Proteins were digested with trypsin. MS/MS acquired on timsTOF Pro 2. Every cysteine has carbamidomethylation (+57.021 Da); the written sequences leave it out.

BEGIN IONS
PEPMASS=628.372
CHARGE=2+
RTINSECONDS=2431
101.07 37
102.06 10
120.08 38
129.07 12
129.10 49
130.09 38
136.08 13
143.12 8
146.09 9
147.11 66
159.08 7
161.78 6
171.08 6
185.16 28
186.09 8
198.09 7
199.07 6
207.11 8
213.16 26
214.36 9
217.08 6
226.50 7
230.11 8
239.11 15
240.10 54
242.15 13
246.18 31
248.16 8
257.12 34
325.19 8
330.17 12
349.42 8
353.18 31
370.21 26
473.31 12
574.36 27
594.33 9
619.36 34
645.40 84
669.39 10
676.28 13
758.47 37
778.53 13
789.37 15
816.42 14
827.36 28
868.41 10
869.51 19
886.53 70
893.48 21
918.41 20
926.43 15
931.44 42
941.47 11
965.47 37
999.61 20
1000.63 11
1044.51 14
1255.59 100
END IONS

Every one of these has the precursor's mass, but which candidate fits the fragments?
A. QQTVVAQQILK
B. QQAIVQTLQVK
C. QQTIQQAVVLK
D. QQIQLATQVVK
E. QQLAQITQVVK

Choose D, QQIQLATQVVK.

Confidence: high
Fragment assignments: {"y6": 645.40, "y8": 886.53, "y1": 147.11, "b2-17": 240.10, "y1-18": 129.10, "y1-17": 130.09, "a1": 101.07, "y7": 758.47, "b2": 257.12, "prec-18^2": 619.36, "b3-17": 353.18, "y2": 246.18, "y5": 574.36, "b3": 370.21, "b8-18": 893.48, "y9": 999.61, "y8-17": 869.51, "b2-18": 239.11, "int. QI": 242.15, "y4": 473.31, "b5-17": 594.33, "int. TQ": 230.11}